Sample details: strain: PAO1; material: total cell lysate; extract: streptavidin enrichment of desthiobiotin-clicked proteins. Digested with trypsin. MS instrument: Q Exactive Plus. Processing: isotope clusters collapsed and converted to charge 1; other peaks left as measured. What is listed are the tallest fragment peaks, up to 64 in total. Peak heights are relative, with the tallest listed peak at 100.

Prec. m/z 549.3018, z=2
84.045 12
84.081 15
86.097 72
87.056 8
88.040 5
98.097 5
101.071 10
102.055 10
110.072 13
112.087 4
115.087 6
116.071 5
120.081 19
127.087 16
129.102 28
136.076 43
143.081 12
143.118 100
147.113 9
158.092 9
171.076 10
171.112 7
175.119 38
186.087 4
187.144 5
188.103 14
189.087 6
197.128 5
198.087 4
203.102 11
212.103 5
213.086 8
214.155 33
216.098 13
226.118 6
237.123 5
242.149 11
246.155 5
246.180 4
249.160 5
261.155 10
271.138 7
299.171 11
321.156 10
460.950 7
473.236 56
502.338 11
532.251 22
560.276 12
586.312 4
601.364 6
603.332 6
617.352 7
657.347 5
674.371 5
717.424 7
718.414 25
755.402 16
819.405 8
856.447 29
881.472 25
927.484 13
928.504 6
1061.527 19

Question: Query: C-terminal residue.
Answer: The residue is lysine (K).

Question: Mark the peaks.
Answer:
- K-NH3 immonium, 84.08
- L/I immonium, 86.10
- N immonium, 87.06
- D immonium, 88.04
- y1-H2O, 129.10
- a1, 143.12
- y1, 147.11
- b1, 171.11
- a2, 214.16
- b2, 242.15
- y2, 261.16
- GVN internal, 271.14
- b3, 299.17
- y4, 473.24
- y5, 586.31
- y8, 856.45
- y9, 927.48

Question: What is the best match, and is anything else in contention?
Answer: (+57.02)-IAGVNIPDNK (0.85)

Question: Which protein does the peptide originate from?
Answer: Small ribosomal subunit protein uS13 (rpsM, Q9HWF7), residues 4 to 13.